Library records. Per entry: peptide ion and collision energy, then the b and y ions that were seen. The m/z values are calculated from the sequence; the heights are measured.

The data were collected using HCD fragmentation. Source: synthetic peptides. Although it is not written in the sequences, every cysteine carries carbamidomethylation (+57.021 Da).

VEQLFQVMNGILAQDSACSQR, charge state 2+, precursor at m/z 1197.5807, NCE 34
> 175.119:0.46 y1
> 229.118:0.25 b2
> 303.178:0.09 y2
> 357.177:1.00 b3
> 390.210:0.17 y3
> 470.261:0.25 b4
> 550.240:0.16 y4
> 617.329:0.18 b5
> 621.277:0.12 y5
> 708.309:0.98 y6
> 745.388:0.16 b6
> 823.336:0.30 y7
> 889.420:0.11 y16^2+
> 951.395:0.26 y8
> 1022.432:0.74 y9
> 1135.516:0.91 y10
> 1248.600:0.17 y11
> 1305.622:0.71 y12
> 1419.665:0.69 y13
> 1550.705:0.75 y14
> 1649.773:0.47 y15
> 1777.832:0.14 y16

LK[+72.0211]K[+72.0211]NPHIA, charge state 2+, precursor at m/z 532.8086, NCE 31
> 203.139:0.15 y2
> 314.207:0.53 b2
> 340.198:0.23 y3
> 363.213:0.01 b5^2+
> 431.743:0.31 b6^2+
> 437.251:0.41 y4
> 476.267:0.30 y7^2+
> 488.285:0.08 b7^2+
> 514.324:0.14 b3
> 551.294:0.15 y5
> 628.366:0.08 b4
> 725.419:0.02 b5
> 751.410:1.00 y6
> 862.478:0.10 b6
> 951.526:0.19 y7

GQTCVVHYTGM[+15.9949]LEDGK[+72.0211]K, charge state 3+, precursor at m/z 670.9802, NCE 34
> 147.113:0.14 y1
> 186.087:0.06 b2
> 287.135:0.02 b3
> 404.250:0.02 y3
> 483.234:0.01 y8^2+
> 519.277:0.03 y4
> 552.251:0.05 b10^2+
> 648.320:0.04 y5
> 683.819:0.01 y11^2+
> 733.353:0.04 y12^2+
> 746.832:0.01 b13^2+
> 761.404:0.02 y6
> 804.345:0.01 b14^2+
> 832.856:0.03 b15^2+
> 862.903:0.01 y14^2+
> 913.427:1.00 y15^2+
> 1066.509:0.02 y9
> 1229.572:0.02 y10
> 1366.631:0.01 y11

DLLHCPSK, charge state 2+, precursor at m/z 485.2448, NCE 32
> 147.113:0.57 y1
> 229.118:0.91 b2
> 234.145:0.14 y2
> 240.134:0.01 b4^2+
> 314.647:0.47 y5^2+
> 331.198:0.47 y3
> 342.202:0.10 b3
> 368.676:0.01 b6^2+
> 371.189:0.62 y6^2+
> 412.192:0.10 b7^2+
> 427.731:0.25 y7^2+
> 479.261:0.15 b4
> 491.228:0.65 y4
> 628.287:1.00 y5
> 639.292:0.18 b5
> 736.345:0.04 b6
> 741.371:0.50 y6
> 823.377:0.08 b7
> 854.455:0.01 y7

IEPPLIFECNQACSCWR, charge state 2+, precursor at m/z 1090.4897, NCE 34
> 175.119:0.16 y1
> 243.134:0.15 b2
> 608.261:0.10 y4
> 768.292:0.07 y5
> 839.329:0.18 y6
> 920.900:0.11 y14^2+
> 967.387:0.10 y7
> 969.426:1.00 y15^2+
> 1241.461:0.18 y9
> 1370.503:0.34 y10
> 1517.572:0.66 y11
> 1630.656:0.12 y12
> 1743.740:0.08 y13

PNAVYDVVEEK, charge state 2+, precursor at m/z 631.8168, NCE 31
> 147.113:1.00 y1
> 212.103:0.99 b2
> 276.155:0.24 y2
> 283.140:0.97 b3
> 382.208:0.21 b4
> 405.198:0.14 y3
> 441.216:0.01 y7^2+
> 504.266:0.52 y4
> 526.269:0.05 y9^2+
> 545.272:0.15 b5
> 583.290:0.05 y10^2+
> 603.335:0.20 y5
> 660.299:0.12 b6
> 718.362:0.41 y6
> 759.367:0.06 b7
> 881.425:0.94 y7
> 980.494:0.23 y8
> 987.478:0.06 b9
> 1051.531:0.39 y9
> 1165.573:0.22 y10